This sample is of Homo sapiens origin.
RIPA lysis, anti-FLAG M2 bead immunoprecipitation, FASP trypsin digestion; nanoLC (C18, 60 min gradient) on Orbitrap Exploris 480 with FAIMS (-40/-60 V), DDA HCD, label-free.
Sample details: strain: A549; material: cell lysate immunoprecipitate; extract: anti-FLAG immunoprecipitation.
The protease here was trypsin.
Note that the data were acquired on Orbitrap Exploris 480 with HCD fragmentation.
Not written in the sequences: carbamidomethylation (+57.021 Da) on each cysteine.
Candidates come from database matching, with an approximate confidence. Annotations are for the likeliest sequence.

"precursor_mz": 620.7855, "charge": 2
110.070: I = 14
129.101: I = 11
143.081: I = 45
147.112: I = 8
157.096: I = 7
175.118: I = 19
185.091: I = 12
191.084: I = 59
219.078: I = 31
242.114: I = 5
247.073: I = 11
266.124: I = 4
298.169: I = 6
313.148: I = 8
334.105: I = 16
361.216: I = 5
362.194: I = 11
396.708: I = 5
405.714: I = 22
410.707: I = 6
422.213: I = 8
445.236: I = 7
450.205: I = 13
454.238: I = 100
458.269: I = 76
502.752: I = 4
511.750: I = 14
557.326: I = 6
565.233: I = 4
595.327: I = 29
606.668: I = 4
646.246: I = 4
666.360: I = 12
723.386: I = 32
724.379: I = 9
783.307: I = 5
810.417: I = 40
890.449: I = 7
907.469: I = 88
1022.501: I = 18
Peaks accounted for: [(175.118, "y1"), (361.216, "y3"), (458.269, "y4"), (595.327, "y5"), (666.360, "y6"), (723.386, "y7"), (362.194, "y7++"), (810.417, "y8"), (405.714, "y8++"), (907.469, "y9"), (454.238, "y9++"), (1022.501, "y10"), (511.750, "y10++"), (219.078, "b2"), (334.105, "b3"), (646.246, "b7"), (783.307, "b8"), (396.708, "y8-H2O++"), (890.449, "y9-NH3"), (445.236, "y9-H2O++"), (191.084, "a2"), (157.096, "internal-PS-CO"), (185.091, "internal-PS"), (242.114, "internal-PSG"), (247.073, "internal-MD"), (266.124, "internal-GAH"), (313.148, "internal-PSGA"), (450.205, "internal-PSGAH"), (110.070, "Imm-H")]
Putative IDs:
1. SMDPSGAHPSVR (confident)
Formula: C50H81N17O18S | Calculated monoisotopic mass: 1239.5666 Da | Bonds covered: 9 of 11 | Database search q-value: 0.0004 | Precursor neutral mass: 1239.556 Da | Specificity: one end was not made by the enzyme